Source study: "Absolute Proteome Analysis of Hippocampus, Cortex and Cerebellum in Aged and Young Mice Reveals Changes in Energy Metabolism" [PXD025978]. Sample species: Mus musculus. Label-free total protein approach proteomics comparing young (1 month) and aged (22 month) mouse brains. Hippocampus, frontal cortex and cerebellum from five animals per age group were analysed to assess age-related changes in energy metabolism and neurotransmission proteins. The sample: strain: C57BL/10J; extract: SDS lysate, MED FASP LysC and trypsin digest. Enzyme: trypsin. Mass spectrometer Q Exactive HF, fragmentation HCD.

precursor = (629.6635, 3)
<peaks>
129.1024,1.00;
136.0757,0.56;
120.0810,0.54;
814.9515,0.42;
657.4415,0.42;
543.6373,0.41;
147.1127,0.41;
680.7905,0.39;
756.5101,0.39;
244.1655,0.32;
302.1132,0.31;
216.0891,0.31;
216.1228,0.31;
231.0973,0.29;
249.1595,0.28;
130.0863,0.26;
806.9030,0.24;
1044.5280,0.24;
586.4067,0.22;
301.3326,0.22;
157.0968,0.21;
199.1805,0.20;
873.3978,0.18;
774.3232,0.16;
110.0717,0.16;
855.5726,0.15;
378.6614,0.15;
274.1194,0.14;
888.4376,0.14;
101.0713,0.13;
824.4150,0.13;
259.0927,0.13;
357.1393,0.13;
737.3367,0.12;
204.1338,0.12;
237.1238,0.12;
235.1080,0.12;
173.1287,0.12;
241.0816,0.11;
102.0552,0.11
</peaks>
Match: EEPGSDSGTTAVVALIRGK
Confidence: probable, 90%
Formula: C79H135N23O30 | Monoisotopic mass: 1885.9745 Da | Error: -3.1 ppm | Cleavages seen: 7 of 18 | Protein: Protein phosphatase 1G (Ppm1g, Q61074) | Location: 318-336 | Taxon: Mus musculus | Neutral mass: 1885.969 Da
Fragment ions: y(1) +K = 147.11; y(2) +G = 204.13; y(5) +LIR = 586.41; y(6) +A = 657.44; y(7) +V = 756.51; y(8) +V = 855.57; y(17)^2 = 814.95; y(17)^3 = 543.64; b(2) +EE = 259.09; y(1)-H2O = 129.10; y(1)-NH3 = 130.09; b(2)-H2O = 241.08; a(1) = 102.06; a(2) = 231.10; int(PGSD) = 357.14